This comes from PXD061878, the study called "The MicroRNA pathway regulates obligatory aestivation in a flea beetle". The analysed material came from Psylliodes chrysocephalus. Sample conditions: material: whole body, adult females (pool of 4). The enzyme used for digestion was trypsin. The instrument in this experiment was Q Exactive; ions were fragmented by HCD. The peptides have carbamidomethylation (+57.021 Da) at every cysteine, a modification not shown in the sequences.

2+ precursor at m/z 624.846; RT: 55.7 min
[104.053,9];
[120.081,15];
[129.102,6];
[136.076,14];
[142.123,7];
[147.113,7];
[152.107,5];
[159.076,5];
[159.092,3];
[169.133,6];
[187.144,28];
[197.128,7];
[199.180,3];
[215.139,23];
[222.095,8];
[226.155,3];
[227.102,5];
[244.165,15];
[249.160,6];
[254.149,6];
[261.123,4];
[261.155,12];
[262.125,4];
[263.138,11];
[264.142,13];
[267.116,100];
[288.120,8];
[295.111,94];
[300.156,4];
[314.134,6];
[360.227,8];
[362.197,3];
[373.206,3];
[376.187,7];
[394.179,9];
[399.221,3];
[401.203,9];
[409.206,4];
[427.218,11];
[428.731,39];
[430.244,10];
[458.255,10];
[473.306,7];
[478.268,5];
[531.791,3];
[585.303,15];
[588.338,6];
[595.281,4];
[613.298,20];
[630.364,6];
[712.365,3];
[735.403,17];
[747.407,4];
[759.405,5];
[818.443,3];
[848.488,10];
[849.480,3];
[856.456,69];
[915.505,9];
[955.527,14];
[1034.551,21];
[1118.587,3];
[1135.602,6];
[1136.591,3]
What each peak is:
120.081 → immonium F
129.102 → y1-H2O
147.113 → y1
187.144 → a2
197.128 → b2-H2O
215.139 → b2
244.165 → a3
254.149 → b3-H2O
261.155 → y2
288.120 → int. TGE
300.156 → int. GEI
360.227 → y3
373.206 → a4
376.187 → int. IFD
401.203 → b4
473.306 → y4
588.338 → y5
735.403 → y6
848.488 → y7
1034.551 → y9
1135.602 → y10
Best match: LTGEIFDIVNK (prob. 99%)
Elemental formula: C57H93N13O18
Monoisotopic mass: 1247.6762 Da
Share of listed intensity explained: 28%
From protein: Band 7 domain-containing protein (PSYICH_LOCUS507, A0A9P0CGR8)